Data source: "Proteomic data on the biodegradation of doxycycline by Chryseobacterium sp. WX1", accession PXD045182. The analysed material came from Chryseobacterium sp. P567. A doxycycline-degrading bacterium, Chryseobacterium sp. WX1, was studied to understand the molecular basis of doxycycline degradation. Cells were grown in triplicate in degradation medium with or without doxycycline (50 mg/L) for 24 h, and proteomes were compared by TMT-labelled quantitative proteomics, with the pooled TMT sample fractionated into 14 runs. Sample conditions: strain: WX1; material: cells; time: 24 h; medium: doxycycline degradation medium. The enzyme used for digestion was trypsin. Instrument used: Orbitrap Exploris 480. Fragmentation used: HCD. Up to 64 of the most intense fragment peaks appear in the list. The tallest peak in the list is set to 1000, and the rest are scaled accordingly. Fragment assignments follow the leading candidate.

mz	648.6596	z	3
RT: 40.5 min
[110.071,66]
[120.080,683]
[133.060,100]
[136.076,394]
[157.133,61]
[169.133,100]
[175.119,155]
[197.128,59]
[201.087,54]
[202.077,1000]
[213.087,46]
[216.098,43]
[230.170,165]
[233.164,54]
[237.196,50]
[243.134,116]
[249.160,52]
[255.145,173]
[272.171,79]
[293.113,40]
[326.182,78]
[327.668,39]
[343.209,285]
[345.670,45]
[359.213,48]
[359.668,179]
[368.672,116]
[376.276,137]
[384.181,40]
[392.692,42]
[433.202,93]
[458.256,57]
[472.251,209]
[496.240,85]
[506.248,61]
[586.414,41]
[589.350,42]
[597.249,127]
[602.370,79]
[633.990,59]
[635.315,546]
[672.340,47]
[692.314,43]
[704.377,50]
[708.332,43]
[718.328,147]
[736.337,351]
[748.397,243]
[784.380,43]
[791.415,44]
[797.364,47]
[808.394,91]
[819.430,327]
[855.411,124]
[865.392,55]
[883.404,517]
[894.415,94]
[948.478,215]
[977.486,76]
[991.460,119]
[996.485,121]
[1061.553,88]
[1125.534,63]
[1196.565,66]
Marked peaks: immonium F 120.080; immonium Y 136.076; y1 175.119; internal EA 201.087; whole tag 230.170; internal LE 243.134; y2-NH3 255.145; y2 272.171; internal YE 293.113; y3-NH3 326.182; y3 343.209; b1 359.213; y4 472.251; b2 506.248; y5 635.315; b4-CH4SO 672.340; b4-H2O 718.328; b4 736.337; y6 748.397; y13-H2O++ 784.380; y7 819.430; a5 855.411; b5-H2O 865.392; b5 883.404; y8 948.478; b6 996.485; y9 1061.553; b7 1125.534; b8 1196.565
Best hit: [+229.1629]-EM[+15.9949]ETFLEAIYEAPR
Reliability: 99%
PTMs: a TMT 6/10/11-plex tag on the N-terminus and oxidation on M2; Calculated monoisotopic mass: 1942.9549 Da; Mass error: +1.1 ppm; Bonds covered: 12 of 13; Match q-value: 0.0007; Residues whose order the peaks leave open: E3-T4